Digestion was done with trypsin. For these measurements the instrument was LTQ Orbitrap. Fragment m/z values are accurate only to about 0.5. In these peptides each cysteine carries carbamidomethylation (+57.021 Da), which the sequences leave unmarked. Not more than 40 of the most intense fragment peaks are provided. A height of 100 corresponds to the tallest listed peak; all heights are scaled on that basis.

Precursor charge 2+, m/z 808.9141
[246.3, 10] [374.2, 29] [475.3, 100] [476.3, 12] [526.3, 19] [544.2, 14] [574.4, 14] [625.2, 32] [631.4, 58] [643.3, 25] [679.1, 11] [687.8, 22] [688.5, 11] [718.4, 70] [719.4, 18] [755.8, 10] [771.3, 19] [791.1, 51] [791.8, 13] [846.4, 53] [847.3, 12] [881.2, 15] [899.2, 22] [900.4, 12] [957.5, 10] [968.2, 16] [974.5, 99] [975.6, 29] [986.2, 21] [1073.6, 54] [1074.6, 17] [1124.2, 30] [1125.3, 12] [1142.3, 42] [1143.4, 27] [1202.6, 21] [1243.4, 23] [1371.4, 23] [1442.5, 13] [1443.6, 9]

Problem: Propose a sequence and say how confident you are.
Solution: ELTAEVQQSGVTGAAR, secure, 99%

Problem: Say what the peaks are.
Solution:
- 475.3: y5
- 974.5: y10
- 718.4: y8
- 631.4: y7
- 1073.6: y11
- 846.4: y9
- 1142.3: b11
- 625.2: b6-H2O
- 975.6: y10 M+1
- 374.2: y4
- 1143.4: b11 M+1
- 643.3: b6
- 1243.4: b12
- 687.8: y14^2+
- 899.2: b8
- 986.2: b9
- 1202.6: y12
- 526.3: b5-H2O
- 771.3: b7
- 719.4: y8 M+1
- 1074.6: y11 M+1
- 881.2: b8-H2O
- 574.4: y6
- 544.2: b5
- 1442.5: b15
- 847.3: y9 M+1
- 900.4: b8 M+1
- 476.3: y5 M+1
- 246.3: y2
- 957.5: y10-NH3
- 1443.6: b15 M+1